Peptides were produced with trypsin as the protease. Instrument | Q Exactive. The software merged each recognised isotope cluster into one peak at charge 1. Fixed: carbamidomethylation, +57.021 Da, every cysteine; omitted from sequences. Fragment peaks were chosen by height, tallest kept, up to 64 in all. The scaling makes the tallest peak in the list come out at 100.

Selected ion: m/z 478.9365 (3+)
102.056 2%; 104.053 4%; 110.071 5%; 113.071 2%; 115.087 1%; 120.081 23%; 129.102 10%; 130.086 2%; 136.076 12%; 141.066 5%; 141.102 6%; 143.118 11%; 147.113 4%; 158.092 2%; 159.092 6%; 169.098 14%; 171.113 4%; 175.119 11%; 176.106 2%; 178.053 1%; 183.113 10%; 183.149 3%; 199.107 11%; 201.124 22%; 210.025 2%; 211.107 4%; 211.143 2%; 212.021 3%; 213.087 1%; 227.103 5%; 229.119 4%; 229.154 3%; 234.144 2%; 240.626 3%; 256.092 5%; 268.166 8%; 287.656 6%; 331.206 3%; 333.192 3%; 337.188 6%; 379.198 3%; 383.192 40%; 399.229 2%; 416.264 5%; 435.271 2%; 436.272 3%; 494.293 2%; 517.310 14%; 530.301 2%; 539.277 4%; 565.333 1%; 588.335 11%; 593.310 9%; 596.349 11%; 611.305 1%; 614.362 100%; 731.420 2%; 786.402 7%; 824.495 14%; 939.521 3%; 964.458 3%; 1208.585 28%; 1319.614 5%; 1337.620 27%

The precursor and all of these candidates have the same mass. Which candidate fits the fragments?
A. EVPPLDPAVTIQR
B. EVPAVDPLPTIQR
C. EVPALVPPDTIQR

B - EVPAVDPLPTIQR.

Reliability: firm, 99%
Identified fragments: 175.119 [y1 +R] | 416.264 [y3 +IQ] | 517.310 [y4 +T] | 614.362 [y5 +P] | 824.495 [y7 +PL] | 939.521 [y8 +D] | 229.119 [b2 +EV] | 611.305 [b6] | 158.092 [y1-NH3] | 596.349 [y5-H2O] | 211.107 [b2-H2O] | 379.198 [b4-H2O] | 102.056 [a1] | 201.124 [a2] | 268.166 [int VPA] | 383.192 [int PAVD]